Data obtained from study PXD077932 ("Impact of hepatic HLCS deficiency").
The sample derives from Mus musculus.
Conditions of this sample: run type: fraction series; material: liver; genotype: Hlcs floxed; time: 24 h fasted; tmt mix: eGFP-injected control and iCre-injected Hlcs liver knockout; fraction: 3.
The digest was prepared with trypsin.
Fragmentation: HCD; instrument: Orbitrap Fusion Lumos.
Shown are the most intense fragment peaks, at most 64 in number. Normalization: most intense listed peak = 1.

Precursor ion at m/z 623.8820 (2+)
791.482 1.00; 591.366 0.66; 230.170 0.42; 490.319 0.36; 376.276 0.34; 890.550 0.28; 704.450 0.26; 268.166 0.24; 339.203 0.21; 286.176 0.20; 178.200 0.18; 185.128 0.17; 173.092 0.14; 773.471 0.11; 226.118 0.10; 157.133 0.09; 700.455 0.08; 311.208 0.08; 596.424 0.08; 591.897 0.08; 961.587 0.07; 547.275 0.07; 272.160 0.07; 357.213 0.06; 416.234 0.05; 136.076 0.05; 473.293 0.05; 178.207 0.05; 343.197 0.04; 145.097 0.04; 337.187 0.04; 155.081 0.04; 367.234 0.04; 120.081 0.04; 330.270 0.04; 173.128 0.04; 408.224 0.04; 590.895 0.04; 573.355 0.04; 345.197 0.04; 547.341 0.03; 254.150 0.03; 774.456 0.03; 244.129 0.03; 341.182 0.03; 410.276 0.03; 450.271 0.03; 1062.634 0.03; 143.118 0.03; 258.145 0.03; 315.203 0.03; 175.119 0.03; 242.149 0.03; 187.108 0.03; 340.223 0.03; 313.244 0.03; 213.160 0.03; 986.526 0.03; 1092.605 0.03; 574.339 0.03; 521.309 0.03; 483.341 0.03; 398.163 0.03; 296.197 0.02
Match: LATAVSLTNK(tmt) (prob. 0.99)
Modified residues: a TMT 6/10/11-plex tag on K10
Intensity explained: 78%
Bond coverage: 8 of 9
Source protein: Apolipoprotein B-100 (Apob, E9Q414)
Location: 3390-3399
Organism: Mus musculus
Marked peaks: int AT-CO (145.097), int AT-H2O (155.081), a2 (157.133), int AT (173.092), b2 (185.128), int VS (187.108), int ATA-H2O (226.118), cleaved tag (230.170), int ATA (244.129), int TAV-H2O (254.150), int AVS (258.145), b3-H2O (268.166), int TAV (272.160), b3 (286.176), b4-H2O (339.203), int ATAV (343.197), b4 (357.213), y1 (376.276), y2-NH3 (473.293), y2 (490.319), y3-H2O (573.355), y3-NH3 (574.339), y3 (591.366), y4 (704.450), y5-H2O (773.471), y5-NH3 (774.456), y5 (791.482), y6 (890.550), y7 (961.587), y8 (1062.634)